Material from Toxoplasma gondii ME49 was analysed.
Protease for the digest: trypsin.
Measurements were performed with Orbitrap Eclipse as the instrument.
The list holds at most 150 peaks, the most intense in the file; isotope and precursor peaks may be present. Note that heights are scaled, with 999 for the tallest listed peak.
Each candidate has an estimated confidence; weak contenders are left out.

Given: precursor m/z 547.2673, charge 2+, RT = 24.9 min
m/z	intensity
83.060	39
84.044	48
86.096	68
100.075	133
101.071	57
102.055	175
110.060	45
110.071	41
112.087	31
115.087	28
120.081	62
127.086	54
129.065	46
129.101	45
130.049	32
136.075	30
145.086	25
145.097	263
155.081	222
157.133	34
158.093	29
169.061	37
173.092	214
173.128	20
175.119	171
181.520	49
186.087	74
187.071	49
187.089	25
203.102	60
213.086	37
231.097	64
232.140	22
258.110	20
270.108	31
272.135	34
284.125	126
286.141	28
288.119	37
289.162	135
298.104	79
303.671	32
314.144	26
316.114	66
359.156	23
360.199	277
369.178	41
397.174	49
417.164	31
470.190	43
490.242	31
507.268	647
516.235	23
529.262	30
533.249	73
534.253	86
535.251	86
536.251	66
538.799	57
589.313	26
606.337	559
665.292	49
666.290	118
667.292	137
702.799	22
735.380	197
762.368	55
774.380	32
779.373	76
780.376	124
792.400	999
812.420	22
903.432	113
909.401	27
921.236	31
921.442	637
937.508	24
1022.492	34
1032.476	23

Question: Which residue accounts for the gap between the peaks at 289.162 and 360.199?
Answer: Observed difference: 71.037. Matching residue: alanine (A). Residue mass: 71.037.

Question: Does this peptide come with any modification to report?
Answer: Modifications to report: none.

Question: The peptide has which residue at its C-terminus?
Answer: Arginine, R.

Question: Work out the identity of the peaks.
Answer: 792.400 = y8 | 507.268 = y5 | 921.442 = y9 | 606.337 = y6 | 360.199 = y4 | 145.097 = a2 | 155.081 = b2-H2O | 173.092 = b2 | 735.380 = y7 | 102.055 = immonium E | 175.119 = y1 | 289.162 = y3 | 284.125 = b3-H2O | 903.432 = y9-H2O | 298.104 = internal EGE-H2O | 186.087 = internal AGG | 316.114 = internal EGE | 231.097 = internal TE | 120.081 = immonium F | 203.102 = internal TE-CO | 101.071 = internal AG-CO | 187.071 = internal EG | 84.044 = immonium E-H2O | 129.065 = internal AG | 470.190 = b5-H2O | 288.119 = internal TEG | 213.086 = internal TE-H2O | 169.061 = internal EG-H2O | 1022.492 = y10 | 272.135 = y3-NH3 | 303.671 = y6(2+) | 112.087 = immonium R-NH3 | 270.108 = internal TEG-H2O | 417.164 = internal TEGE | 490.242 = y5-NH3 | 158.093 = y1-NH3 | 286.141 = internal GEV | 589.313 = y6-NH3 | 187.089 = internal AGG+i | 359.156 = b4 | 232.140 = y2

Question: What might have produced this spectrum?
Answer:
1. ATEGEVFAGGR | 0.99

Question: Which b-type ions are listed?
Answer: b2 and b4.

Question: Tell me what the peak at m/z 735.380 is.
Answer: The signal at m/z 735.380 is annotated y7: the last 7 residues (EVFAGGR), charge 1+.